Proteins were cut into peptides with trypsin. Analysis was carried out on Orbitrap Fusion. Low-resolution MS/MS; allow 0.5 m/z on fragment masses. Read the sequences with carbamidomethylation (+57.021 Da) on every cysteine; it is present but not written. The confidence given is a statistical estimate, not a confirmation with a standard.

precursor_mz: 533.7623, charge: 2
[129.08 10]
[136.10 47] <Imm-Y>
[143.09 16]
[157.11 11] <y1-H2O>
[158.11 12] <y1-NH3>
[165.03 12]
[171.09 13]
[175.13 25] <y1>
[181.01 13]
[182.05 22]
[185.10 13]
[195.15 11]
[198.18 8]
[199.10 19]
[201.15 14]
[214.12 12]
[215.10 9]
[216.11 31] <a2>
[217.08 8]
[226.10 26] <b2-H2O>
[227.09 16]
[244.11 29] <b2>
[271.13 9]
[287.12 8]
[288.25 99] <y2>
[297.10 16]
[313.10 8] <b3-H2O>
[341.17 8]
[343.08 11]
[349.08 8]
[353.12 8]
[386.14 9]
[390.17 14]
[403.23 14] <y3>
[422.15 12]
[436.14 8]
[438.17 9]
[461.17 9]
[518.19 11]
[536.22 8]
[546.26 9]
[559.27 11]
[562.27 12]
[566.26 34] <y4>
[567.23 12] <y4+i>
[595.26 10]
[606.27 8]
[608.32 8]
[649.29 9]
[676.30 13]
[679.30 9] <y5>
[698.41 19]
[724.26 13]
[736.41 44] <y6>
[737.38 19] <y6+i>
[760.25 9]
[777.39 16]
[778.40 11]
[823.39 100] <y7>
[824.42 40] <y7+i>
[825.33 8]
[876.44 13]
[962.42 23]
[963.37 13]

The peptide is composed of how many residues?
Residues: 9.

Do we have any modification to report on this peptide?
No.

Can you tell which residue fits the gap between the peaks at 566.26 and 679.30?
It works out to 113.04, which fits leucine or isoleucine (L/I) (residue mass 113.08).

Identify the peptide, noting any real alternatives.
NESGLYDLR
Probability: 99%
Runners-up: none

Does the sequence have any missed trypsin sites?
No missed sites.

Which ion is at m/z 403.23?
At m/z 403.23: y3, corresponding to the last 3 residues (DLR), charge 1+.